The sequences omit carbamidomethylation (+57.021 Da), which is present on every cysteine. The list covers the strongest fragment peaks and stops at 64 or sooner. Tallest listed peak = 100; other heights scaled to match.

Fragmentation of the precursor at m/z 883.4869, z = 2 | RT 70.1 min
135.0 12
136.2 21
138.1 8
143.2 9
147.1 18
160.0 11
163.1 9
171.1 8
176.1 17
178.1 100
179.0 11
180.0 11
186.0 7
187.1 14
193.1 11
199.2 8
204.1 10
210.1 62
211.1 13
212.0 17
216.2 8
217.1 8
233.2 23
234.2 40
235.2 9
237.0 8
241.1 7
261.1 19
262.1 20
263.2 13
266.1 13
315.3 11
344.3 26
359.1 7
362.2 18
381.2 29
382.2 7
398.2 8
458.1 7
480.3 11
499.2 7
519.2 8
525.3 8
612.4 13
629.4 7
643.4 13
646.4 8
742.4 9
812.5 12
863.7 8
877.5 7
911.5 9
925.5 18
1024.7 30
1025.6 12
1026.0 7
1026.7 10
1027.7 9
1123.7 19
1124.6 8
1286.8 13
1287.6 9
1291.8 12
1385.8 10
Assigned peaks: Y immonium 136.2 | y(1) 147.1 | y(2)-H2O 216.2 | y(2)-NH3 217.1 | a(2) 233.2 | y(2) 234.2 | b(2) 261.1 | b(3)-H2O 344.3 | b(3) 362.2 | y(3) 381.2 | y(3) isotope 382.2 | y(4) 480.3 | b(5) 612.4 | y(5) 643.4 | y(11)++ 646.4 | y(6) 742.4 | b(8) 925.5 | b(9) 1024.7 | b(9) isotope 1025.6 | b(10) 1123.7 | b(10) isotope 1124.6 | b(11) 1286.8 | b(11) isotope 1287.6 | y(11) 1291.8 | b(12) 1385.8
Shortlist:
1) FLTIHQGQVVYVFSK (99%)
Modified residues: none | Molecular formula: C85H128N20O21 | Calculated mass: 1764.9563 Da | Mass error: +1.7 ppm | Matched intensity: 43% | Backbone bonds with an ion: 11 of 14 | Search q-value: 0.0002 | Residues whose order the peaks leave open: F1-L2, Q6-Q8

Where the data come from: Peptides were generated by digestion with trypsin. Fragmentation: HCD. The fragment scans are low resolution (about ±0.5 m/z).